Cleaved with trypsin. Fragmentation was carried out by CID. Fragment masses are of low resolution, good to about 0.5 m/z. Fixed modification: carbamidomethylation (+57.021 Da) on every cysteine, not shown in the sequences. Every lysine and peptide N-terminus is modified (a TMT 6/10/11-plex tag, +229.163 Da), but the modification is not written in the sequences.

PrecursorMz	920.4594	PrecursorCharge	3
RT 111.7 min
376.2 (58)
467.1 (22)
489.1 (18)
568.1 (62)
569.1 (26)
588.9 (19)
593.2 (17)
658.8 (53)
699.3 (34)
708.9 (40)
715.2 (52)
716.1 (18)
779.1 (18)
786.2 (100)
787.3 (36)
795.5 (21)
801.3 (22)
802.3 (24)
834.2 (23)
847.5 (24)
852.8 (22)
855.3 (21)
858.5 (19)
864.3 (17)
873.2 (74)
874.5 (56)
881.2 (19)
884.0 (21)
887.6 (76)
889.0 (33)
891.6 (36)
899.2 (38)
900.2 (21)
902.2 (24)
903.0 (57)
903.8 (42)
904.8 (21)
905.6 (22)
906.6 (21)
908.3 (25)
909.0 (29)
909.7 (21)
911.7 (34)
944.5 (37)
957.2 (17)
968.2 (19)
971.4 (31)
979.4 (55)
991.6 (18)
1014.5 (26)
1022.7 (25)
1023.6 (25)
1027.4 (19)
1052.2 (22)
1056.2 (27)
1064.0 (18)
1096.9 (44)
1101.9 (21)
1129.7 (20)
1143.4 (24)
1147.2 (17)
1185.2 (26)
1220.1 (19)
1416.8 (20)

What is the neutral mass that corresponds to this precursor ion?
Neutral mass: 2758.356 Da; formula: (m/z − 1.00728) × 3.

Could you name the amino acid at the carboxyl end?
Arginine [R].

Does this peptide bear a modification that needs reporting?
No.

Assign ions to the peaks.
467.1,y3
568.1,y4
569.1,y4+i
699.3,b11-H2O(2+)
715.2,y5
716.1,y5+i
786.2,y6
787.3,y6+i
852.8,y14(2+)
855.3,y7-H2O
858.5,b6
873.2,y7
887.6,b14(2+)
902.2,y15(2+)
944.5,b15(2+)
1096.9,b18(2+)
1147.2,b19(2+)

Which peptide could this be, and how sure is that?
ISAEVEVVEMVENDISAFTYER
Match confidence: 0.99
Close rivals: -

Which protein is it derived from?
Solute carrier family 12 member 7 (SLC12A7, Q9Y666), residues 904 to 925.

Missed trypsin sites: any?
None were missed.